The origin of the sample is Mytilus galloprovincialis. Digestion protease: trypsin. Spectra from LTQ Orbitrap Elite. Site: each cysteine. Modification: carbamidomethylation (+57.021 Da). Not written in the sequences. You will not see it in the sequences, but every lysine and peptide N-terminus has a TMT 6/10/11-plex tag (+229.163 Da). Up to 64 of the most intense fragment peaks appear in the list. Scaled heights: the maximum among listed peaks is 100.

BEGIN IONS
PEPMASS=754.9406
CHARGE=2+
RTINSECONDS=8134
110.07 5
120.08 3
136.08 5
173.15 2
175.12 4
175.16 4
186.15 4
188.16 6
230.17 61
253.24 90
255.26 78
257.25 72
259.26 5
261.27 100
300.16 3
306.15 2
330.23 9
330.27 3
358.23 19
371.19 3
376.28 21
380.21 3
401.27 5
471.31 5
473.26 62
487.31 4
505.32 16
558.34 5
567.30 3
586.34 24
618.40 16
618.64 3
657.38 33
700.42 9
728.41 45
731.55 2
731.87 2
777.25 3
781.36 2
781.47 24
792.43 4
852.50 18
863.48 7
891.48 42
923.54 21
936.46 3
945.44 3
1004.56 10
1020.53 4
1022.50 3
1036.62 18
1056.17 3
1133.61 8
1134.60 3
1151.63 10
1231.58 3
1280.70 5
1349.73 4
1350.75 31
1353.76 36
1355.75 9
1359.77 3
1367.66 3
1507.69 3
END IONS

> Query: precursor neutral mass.
Taking the proton mass 1.00728 off the m/z and then multiplying by 2 gives 1507.867 Da.

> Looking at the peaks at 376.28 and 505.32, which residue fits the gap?
The peaks are 129.04 apart, matching glutamate (E) with residue mass 129.04.

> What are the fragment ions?
y1 376.28 | y2 505.32 | y3 618.40 | y4 781.47 | y5 852.50 | y6 923.54 | y7 1036.62 | b1 358.23 | b2 473.26 | b3 586.34 | b4 657.38 | b5 728.41 | b6 891.48 | b7 1004.56 | b8 1133.61 | y2-H2O 487.31 | a1 330.23 | a3 558.34 | a5 700.42 | a6 863.48 | int. DIA 300.16 | int. AAY 306.15 | int. DIAA 371.19 | Imm-Y 136.08 | cleaved tag 230.17

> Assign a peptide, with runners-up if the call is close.
QDIAAYIEK
Chance of being right: 0.99
Not ruled out: none

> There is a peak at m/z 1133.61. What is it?
Assignment for m/z 1133.61: b8, i.e. the first 8 residues (QDIAAYIE), charge 1+.

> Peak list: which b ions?
b1, b2, b3, b4, b5, b6, b7 and b8.